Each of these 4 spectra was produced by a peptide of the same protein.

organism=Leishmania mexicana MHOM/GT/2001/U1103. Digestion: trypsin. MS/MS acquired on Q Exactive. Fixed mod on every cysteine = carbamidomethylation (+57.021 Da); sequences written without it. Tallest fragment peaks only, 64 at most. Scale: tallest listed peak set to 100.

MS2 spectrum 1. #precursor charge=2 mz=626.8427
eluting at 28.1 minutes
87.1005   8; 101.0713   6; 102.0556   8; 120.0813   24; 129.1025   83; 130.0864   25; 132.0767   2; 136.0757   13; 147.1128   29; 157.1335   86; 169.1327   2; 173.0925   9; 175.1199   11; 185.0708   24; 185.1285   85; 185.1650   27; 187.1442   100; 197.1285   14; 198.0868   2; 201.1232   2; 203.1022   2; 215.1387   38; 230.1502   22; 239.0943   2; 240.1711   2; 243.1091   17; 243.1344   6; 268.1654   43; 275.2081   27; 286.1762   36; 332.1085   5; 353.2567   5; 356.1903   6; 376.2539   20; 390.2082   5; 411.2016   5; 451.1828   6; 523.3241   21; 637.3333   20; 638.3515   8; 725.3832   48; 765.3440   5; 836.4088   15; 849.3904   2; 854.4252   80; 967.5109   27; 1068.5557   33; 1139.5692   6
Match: LATLESDFTKK
Est. probability: 99%
Competing matches: none found
Fragment assignments:
Imm-E	102.0556
Imm-F	120.0813
y1-H2O	129.1025
y1-NH3	130.0864
y1	147.1128
a2	157.1335
int(AT)	173.0925
b2	185.1285
int(TL-CO)	187.1442
int(TL-H2O)	197.1285
int(TL)	215.1387
int(TK)	230.1502
int(LE)	243.1344
b3-H2O	268.1654
y2	275.2081
b3	286.1762
int(ESD)	332.1085
y3	376.2539
int(SDFT)	451.1828
y4	523.3241
y5	638.3515
y6	725.3832
y7-H2O	836.4088
y7	854.4252
y8	967.5109
y9	1068.5557

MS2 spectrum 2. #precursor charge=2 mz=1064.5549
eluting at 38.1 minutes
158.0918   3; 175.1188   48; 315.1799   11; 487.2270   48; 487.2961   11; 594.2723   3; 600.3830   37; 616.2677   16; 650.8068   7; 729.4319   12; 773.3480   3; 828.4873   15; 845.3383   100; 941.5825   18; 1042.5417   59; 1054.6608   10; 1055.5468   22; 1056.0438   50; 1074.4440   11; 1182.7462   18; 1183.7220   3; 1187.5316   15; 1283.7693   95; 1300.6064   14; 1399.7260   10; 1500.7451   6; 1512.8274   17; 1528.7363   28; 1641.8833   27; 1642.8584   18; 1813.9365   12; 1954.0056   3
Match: TGRGDENDTGAIIVEIAQLR
Est. probability: 99%
Competing matches: none found
Fragment assignments:
y1-NH3	158.0918
y1	175.1188
b3	315.1799
b5	487.2270
y4	487.2961
b12 2+	594.2723
y5	600.3830
b6	616.2677
b13 2+	650.8068
y6	729.4319
y7	828.4873
b8	845.3383
y8	941.5825
y9	1054.6608
p-H2O 2+	1055.5468
p-NH3 2+	1056.0438
b11	1074.4440
b12	1187.5316
y12	1283.7693
b13	1300.6064
y14	1512.8274
b15	1528.7363
y15	1641.8833
y17	1813.9365
b19	1954.0056

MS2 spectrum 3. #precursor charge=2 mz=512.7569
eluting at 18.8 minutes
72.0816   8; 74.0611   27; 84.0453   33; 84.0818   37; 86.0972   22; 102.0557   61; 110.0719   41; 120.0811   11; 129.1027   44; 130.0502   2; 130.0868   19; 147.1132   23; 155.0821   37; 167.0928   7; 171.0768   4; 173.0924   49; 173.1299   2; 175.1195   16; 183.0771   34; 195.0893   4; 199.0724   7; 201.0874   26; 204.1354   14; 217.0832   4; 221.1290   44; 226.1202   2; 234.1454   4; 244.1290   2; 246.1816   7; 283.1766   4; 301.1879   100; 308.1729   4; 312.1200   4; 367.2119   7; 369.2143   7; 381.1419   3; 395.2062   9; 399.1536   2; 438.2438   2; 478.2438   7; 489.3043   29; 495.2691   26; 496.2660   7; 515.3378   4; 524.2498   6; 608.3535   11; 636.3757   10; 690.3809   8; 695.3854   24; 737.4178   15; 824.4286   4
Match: EAESLGHPGK
Est. probability: 99%
Competing matches: none found
Fragment assignments:
Imm-E-H2O	84.0453
Imm-K-NH3	84.0818
Imm-L/I	86.0972
a1	102.0557
Imm-H	110.0719
y1-H2O	129.1027
y1-NH3	130.0868
y1	147.1132
int(PG)	155.0821
int(GH-CO)	167.0928
a2	173.0924
b2-H2O	183.0771
int(GH)	195.0893
int(ES-H2O)	199.0724
b2	201.0874
y2	204.1354
int(ES)	217.0832
y3-H2O	283.1766
y3	301.1879
int(LGH)	308.1729
b3-H2O	312.1200
int(SLGH)	395.2062
b4-H2O	399.1536
y4	438.2438
y5-NH3	478.2438
y5	495.2691
y6	608.3535
y7	695.3854
y8	824.4286

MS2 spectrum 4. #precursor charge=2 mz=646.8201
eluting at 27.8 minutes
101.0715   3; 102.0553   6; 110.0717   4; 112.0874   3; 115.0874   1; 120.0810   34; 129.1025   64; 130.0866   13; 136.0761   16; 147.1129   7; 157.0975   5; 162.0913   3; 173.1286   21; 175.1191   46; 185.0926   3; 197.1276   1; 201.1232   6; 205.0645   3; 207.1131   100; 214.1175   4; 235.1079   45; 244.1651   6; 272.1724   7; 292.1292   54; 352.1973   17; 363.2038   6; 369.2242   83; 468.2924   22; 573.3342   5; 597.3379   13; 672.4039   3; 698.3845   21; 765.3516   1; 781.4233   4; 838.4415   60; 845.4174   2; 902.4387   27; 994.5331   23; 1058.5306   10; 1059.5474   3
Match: SFGVGM(+15.99)TEVPPR
Est. probability: 99%
Competing matches: none found
Fragment assignments:
Imm-E	102.0553
Imm-R-NH3	112.0874
Imm-F	120.0810
int(GV-CO)	129.1025
int(GV)	157.0975
y1	175.1191
int(VP)	197.1276
int(GM(+15.99))	205.0645
a2	207.1131
int(GVG)	214.1175
b2	235.1079
y2	272.1724
b3	292.1292
y3-NH3	352.1973
y3	369.2242
y4	468.2924
y5	597.3379
y6	698.3845
y7-CH4SO	781.4233
y8-CH4SO	838.4415
y7	845.4174
y8	902.4387
y10-CH4SO	994.5331
y10	1058.5306

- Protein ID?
  oligopeptidase A (LMXM_02_0740, E9AJN6).

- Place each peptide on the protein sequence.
  LATLESDFTKK (162-172), EAESLGHPGK (204-213), TGRGDENDTGAIIVEIAQLR (247-266), SFGVGMTEVPPR (579-590).

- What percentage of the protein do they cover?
  53 of 678 residues, which is 8%.